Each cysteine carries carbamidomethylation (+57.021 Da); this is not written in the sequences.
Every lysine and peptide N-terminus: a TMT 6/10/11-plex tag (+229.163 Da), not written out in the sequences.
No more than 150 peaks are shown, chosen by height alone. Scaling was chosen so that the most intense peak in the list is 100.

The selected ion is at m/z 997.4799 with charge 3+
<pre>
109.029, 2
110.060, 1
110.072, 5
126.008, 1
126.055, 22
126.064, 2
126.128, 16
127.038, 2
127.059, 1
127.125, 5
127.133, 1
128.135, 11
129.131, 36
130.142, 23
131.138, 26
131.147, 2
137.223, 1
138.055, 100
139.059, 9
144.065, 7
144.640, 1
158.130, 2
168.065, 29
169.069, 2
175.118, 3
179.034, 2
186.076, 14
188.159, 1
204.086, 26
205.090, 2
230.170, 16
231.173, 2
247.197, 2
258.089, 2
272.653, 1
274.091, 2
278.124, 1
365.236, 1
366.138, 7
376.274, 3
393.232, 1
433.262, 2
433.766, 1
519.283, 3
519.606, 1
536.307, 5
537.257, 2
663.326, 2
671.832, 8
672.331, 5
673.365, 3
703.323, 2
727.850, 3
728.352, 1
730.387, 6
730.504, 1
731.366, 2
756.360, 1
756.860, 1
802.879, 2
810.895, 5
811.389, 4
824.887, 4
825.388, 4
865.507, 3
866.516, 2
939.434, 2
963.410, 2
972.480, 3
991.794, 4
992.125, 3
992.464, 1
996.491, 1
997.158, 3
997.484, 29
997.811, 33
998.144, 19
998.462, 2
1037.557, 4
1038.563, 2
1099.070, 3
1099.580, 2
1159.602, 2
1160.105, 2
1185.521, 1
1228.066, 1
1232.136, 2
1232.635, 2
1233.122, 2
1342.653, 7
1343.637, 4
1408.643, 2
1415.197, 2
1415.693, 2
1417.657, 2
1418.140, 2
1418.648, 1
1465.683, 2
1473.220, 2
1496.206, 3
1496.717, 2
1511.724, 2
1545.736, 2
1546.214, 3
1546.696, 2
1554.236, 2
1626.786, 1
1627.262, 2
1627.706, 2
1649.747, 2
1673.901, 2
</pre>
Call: YKDGDQCEGHPCLNQGHCK
Match confidence: 99%
Formula: C116[13C]12H199N34[15N]3O39S3
Matched intensity: 36%
Cleavages seen: 12 of 18
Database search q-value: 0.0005
Residues the ladder does not order: K2-D3, G4-D5, Q6-C7, P11-L13, N14-Q15
Annotated peaks: 110.072: H immonium | 126.128: reporter | 127.125: reporter | 127.133: reporter | 128.135: reporter | 129.131: reporter | 130.142: reporter | 131.138: reporter | 131.147: reporter | 230.170: intact tag | 231.173: intact tag isotope | 365.236: a1 | 376.274: y1 | 393.232: b1 | 433.262: b3 2+ | 433.766: b3 2+ isotope | 519.283: b5 2+ | 536.307: y2 | 663.326: b7 2+ | 671.832: y9 2+ | 672.331: y9 2+ isotope | 673.365: y3 | 727.850: b8 2+ | 728.352: b8 2+ isotope | 730.387: y4 | 756.360: b9 2+ | 756.860: b9 2+ isotope | 824.887: b10 2+ | 825.388: b10 2+ isotope | 865.507: b3 | 866.516: b3 isotope | 972.480: y6 | 991.794: precursor-NH3 3+ | 992.125: precursor-NH3 3+ isotope | 992.464: precursor-NH3 3+ 2nd isotope | 1037.557: b5 | 1038.563: b5 isotope | 1228.066: b17 2+ | 1342.653: y9 | 1511.724: b9

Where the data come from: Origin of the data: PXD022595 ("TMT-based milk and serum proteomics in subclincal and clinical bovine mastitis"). Sample source (organism): Bos taurus. Conditions of this sample: material: serum. The protease here was trypsin. Which instrument? Q Exactive.